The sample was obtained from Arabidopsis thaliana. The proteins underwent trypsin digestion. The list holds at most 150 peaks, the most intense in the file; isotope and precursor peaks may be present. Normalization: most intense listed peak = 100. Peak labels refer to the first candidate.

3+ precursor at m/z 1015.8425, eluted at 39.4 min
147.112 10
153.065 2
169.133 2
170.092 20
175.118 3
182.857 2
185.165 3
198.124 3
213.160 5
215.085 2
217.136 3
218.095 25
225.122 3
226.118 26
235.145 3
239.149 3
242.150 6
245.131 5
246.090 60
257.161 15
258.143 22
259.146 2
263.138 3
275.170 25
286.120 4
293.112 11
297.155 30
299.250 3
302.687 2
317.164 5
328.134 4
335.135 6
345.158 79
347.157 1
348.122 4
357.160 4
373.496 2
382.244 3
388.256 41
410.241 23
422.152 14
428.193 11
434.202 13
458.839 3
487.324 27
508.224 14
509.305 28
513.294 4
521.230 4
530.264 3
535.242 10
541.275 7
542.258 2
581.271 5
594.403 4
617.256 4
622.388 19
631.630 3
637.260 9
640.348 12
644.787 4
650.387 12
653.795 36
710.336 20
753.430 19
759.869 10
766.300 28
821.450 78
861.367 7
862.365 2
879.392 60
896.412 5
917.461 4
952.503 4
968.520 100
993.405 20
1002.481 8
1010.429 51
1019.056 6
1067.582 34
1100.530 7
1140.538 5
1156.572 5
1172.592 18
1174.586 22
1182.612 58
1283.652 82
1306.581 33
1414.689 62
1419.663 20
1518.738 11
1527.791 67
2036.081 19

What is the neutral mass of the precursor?
Neutral mass = 3 × (m/z − 1.00728) = 3044.506 Da.

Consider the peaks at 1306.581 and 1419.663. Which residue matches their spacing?
A residue mass of 113.084, that of leucine or isoleucine (L/I), matches the observed gap of 113.082.

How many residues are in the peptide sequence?
It has 26 residues.

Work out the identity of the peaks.
147.112 y1, 275.170 y2, 388.256 y3, 487.324 y4, 650.387 y5, 821.450 y7, 968.520 y8, 1067.582 y9, 1182.612 y10, 1283.652 y11, 1414.689 y12, 1527.791 y13, 2036.081 y18, 246.090 b2, 345.158 b3, 508.224 b4, 637.260 b5, 766.300 b6, 879.392 b7, 1010.429 b8, 1306.581 b11, 1419.663 b12, 1518.738 b13, 257.161 y2-H2O, 258.143 y2-NH3, 328.134 b3-NH3, 861.367 b7-H2O, 993.405 b8-NH3, 218.095 a2, 317.164 a3, 185.165 internal LV-CO, 198.124 internal PQ-CO, 213.160 internal LV, 217.136 internal IM-CO, 226.118 internal PQ, 235.145 internal VY-CO, 242.150 internal IQ, 245.131 internal IM, 263.138 internal VY, 293.112 internal YE, 297.155 internal PQA, 335.135 internal GNY, 348.122 internal MTD, 357.160 internal MPQ, 410.241 internal PQAL, 422.152 internal YEE, 428.193 internal MPQA, 434.202 internal GNYV, 509.305 internal PQALV, 535.242 internal YEEI, 622.388 internal PQALVL, 259.146 y2-NH3 isotope, 862.365 b7-H2O isotope

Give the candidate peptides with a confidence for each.
NMVYEEIMPQALVLMTDVFGNYVIQK
Match confidence: 99%
Other possibilities: nothing close

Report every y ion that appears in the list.
y1, y2, y3, y4, y5, y7, y8, y9, y10, y11, y12, y13 and y18.